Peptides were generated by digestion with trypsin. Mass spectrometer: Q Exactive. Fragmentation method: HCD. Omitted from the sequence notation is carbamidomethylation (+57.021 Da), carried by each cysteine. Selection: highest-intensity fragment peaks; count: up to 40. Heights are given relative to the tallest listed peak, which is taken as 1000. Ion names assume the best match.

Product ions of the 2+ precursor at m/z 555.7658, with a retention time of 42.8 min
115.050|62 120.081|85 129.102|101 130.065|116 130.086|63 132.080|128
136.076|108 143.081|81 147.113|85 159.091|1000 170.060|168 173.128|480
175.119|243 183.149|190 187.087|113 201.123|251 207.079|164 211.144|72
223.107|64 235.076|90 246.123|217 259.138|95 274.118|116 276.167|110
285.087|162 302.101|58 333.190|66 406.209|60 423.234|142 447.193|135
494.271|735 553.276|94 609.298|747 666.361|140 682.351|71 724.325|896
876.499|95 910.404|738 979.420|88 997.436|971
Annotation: y1 at 175.119, y2 at 276.167, y3 at 423.234, y4 at 494.271, y5 at 609.298, y6 at 724.325, y7 at 910.404, y8 at 997.436, b2 at 201.123, y2-NH3 at 259.138, y3-NH3 at 406.209, y7-NH3^2 at 447.193, y8-H2O at 979.420, a2 at 173.128, int(SW-CO) at 246.123, int(SW) at 274.118, immonium F at 120.081, immonium W at 159.091
First choice: ISWDDAFTR (moderate); or LSWDDAFTR (very weak)
Leucine and isoleucine cannot be told apart here.
Neutral mass: 1109.517 Da